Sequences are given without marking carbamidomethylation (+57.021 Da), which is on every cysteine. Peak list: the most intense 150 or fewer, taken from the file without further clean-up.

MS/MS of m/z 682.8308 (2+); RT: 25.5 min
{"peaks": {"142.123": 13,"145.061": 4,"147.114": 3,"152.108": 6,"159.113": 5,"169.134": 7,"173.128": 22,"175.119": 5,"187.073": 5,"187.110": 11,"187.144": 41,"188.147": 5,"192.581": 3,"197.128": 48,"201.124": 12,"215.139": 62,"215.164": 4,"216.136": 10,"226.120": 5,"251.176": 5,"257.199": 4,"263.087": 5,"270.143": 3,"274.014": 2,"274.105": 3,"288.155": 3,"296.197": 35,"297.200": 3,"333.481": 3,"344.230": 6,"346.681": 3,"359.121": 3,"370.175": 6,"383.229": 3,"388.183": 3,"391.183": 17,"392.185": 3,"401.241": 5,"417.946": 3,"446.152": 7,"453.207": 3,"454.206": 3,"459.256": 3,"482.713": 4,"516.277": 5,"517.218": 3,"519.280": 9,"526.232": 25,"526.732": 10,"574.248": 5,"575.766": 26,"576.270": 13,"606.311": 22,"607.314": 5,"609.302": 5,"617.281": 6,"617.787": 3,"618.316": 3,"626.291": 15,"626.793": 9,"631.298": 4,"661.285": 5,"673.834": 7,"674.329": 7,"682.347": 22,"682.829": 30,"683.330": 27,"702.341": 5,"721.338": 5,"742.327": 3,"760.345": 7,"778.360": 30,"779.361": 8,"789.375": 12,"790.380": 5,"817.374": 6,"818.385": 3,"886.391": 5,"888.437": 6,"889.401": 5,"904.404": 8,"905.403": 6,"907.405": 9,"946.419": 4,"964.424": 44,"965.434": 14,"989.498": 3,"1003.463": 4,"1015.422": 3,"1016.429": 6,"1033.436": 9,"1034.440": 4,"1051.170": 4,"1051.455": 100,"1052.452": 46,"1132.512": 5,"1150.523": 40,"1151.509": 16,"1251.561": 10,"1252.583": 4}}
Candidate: LTVSGEGDSKKDE - 0.99
Modified residues: none; Formula: C55H93N15O25; Measured neutral mass: 1363.647 Da
Identified fragments:
y2	263.087
y3	391.183
y4	519.280
y5	606.311
y6	721.338
y7	778.360
y8	907.405
y8(2+)	454.206
y9	964.424
y9(2+)	482.713
y10	1051.455
y10(2+)	526.232
y11	1150.523
y11(2+)	575.766
y12	1251.561
y12(2+)	626.291
b2	215.139
b4	401.241
b12(2+)	609.302
y7-H2O	760.345
y9-H2O	946.419
y10-H2O	1033.436
y11-H2O	1132.512
y12-H2O(2+)	617.281
b2-H2O	197.128
b3-H2O	296.197
b4-H2O	383.229
a2	187.144
parent(2+)	682.829
int. SG	145.061
int. VS-CO	159.113
int. TV-CO	173.128
int. GE	187.073
int. VS	187.110
int. TV	201.124
int. SK	216.136
int. KK	257.199
int. TVS-H2O	270.143
int. SGE	274.105
int. TVS	288.155
int. SKK	344.230
int. GEGD	359.121
int. GDSK	388.183
int. DSKK	459.256
a2 iso1	188.147
b3-H2O iso1	297.200
y3 iso1	392.185
y10(2+) iso1	526.732
y11(2+) iso1	576.270
y5 iso1	607.314
y12-H2O(2+) iso1	617.787
y12(2+) iso1	626.793
parent(2+) iso1	683.330
y7 iso1	779.361
y9 iso1	965.434
y10-H2O iso1	1034.440
y10 iso1	1052.452

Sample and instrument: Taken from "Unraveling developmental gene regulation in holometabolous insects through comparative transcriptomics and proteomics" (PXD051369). Sampled organism(s): Bombyx mori. Sample conditions: material: whole animal; time: egg, freshly laid (white); stage: egg. The enzyme used for digestion was trypsin. Acquisition: HCD on Orbitrap Exploris 480.